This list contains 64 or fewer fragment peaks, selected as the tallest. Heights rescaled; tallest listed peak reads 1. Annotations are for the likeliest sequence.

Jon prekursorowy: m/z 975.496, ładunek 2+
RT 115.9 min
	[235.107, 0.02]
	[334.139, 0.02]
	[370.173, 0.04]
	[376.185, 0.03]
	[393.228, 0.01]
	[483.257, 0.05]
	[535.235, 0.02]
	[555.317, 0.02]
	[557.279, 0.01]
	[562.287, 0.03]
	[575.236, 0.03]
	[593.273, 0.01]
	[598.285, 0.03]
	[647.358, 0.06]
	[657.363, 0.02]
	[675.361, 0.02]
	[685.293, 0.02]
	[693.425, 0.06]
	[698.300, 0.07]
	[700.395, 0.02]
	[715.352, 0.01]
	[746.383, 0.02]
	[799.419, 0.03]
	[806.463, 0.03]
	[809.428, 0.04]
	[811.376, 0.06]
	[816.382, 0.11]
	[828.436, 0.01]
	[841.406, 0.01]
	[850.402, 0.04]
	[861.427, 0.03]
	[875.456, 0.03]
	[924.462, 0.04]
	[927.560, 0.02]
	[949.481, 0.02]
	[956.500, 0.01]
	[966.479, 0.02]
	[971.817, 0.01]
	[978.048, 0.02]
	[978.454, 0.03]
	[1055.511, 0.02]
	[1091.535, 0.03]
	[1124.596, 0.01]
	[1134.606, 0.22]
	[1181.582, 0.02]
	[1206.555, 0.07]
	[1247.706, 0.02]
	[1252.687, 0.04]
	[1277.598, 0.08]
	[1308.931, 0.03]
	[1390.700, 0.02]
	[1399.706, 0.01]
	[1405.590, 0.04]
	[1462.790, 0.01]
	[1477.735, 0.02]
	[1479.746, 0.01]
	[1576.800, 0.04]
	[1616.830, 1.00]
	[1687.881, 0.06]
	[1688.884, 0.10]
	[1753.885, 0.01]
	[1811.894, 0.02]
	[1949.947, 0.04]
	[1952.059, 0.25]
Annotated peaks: 535.235 = y5; 698.300 = y6 +Y; 811.376 = y7 +L; 924.462 = y8 +L; 1134.606 = y10 +PI; 1247.706 = y11 +L; 1462.790 = y13 +SQ; 1616.830 = y15 +PG; 1687.881 = y16 +A; 334.139 = b3 +DFA; 575.236 = b6 +PGS; 816.382 = b8 +QL; 1252.687 = b12; 685.293 = b7-H2O; 235.107 = a2; 966.479 = p-H2O^2; 370.173 = internal PGSQ; 483.257 = internal PGSQL; 1688.884 = y16 isotope
Sequence: DFAPGSQLPILLYDSDAK (confidence 99%)
Formula: C89H136N20O29 | Explained intensity: 58% | Cleavages seen: 10 of 17
Probably co-isolated: VFEVSLADLQNDEVAFR, charge 2, m/z 976.49; its peaks: 376.185 = b3; 562.287 = b5; 850.402 = y7; 861.427 = b8; 978.454 = y8; 1091.535 = y9; 1277.598 = y11

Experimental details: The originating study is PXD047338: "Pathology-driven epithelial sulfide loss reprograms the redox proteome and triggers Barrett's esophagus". The sample originates from Homo sapiens. Recorded for this sample: material: esophageal biopsy. The proteins had been digested by trypsin. Mass spectrometer used: timsTOF Pro 2.